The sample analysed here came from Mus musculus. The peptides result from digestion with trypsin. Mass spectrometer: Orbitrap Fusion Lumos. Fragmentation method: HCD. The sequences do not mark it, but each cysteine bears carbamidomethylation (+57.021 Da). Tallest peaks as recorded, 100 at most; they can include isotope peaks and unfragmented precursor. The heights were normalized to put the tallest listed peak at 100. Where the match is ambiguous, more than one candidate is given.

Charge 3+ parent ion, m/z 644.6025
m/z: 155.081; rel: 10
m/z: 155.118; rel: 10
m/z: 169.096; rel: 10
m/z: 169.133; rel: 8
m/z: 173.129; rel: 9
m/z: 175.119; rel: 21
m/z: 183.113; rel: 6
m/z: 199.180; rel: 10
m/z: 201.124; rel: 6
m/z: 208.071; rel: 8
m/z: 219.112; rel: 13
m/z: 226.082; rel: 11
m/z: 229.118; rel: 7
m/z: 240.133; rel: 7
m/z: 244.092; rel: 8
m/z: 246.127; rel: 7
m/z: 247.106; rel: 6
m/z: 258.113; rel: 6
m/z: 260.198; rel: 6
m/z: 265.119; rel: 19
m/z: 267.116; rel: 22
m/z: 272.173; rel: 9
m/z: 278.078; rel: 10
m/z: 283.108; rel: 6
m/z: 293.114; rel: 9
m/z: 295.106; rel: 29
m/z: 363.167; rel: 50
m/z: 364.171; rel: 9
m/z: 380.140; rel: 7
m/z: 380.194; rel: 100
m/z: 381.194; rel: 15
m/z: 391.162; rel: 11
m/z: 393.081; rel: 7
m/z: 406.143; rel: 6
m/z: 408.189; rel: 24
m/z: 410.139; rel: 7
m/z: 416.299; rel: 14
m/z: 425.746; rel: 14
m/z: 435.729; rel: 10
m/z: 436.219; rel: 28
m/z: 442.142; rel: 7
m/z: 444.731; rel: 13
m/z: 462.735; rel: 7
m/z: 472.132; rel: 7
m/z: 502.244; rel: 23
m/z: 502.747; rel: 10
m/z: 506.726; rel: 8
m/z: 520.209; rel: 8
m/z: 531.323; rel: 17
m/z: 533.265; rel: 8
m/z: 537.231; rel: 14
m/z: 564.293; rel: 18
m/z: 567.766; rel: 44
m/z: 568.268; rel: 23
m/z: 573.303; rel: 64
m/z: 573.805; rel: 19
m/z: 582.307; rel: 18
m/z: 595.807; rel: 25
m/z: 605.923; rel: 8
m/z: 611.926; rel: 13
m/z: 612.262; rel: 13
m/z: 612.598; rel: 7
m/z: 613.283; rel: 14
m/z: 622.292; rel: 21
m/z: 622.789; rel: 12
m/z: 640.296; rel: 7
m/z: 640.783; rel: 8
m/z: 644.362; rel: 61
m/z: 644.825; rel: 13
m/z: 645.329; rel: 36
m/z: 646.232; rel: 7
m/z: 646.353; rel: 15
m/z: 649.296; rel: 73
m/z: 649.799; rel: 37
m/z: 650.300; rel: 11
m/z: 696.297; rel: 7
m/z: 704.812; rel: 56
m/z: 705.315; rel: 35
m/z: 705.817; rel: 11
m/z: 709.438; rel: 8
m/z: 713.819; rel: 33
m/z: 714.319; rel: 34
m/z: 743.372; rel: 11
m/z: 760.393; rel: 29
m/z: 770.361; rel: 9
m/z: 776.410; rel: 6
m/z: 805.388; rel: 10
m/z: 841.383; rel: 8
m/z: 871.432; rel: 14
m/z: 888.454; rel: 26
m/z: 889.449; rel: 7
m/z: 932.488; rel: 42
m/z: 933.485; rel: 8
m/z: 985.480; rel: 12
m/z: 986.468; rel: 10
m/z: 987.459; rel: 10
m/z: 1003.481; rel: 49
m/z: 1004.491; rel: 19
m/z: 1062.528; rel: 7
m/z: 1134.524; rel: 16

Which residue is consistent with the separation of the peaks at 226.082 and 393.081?
gap=166.999; residue=serine (S) with phosphorylation; residue mass=166.998

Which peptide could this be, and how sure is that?
- (pyro)-QNS(ph)LEYMDQNDDRLK (confident)

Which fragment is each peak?
208.071 b2-H2O+, 226.082 b2+, 244.092 int(DQ), 260.198 y2+, 265.119 int(EY-CO), 293.114 int(EY), 295.106 b3-H3PO4+, 393.081 b3+, 408.189 b4-H3PO4+, 410.139 int(YMD), 416.299 y3+, 435.729 y7-H2O++, 436.219 y7-NH3++, 444.731 y7++, 502.244 y8++, 502.747 y8++ M+1, 531.323 y4+, 537.231 b5-H3PO4+, 567.766 y9++, 568.268 y9++ M+1, 640.296 y10-H2O++, 640.783 y10-NH3++, 646.353 y5+, 649.296 y10++, 649.799 y10++ M+1, 650.300 y10++ M+2, 704.812 y11-H2O++, 705.315 y11-H2O++ M+1, 705.817 y11-H2O++ M+2, 713.819 y11++, 714.319 y11++ M+1, 743.372 y6-NH3+, 760.393 y6+, 770.361 y12++, 871.432 y7-NH3+, 888.454 y7+, 985.480 y8-H2O+, 1003.481 y8+, 1004.491 y8+ M+1, 1134.524 y9+

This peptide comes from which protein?
Hepatic and glial cell adhesion molecule (Hepacam, Q640R3), residues 278 to 292.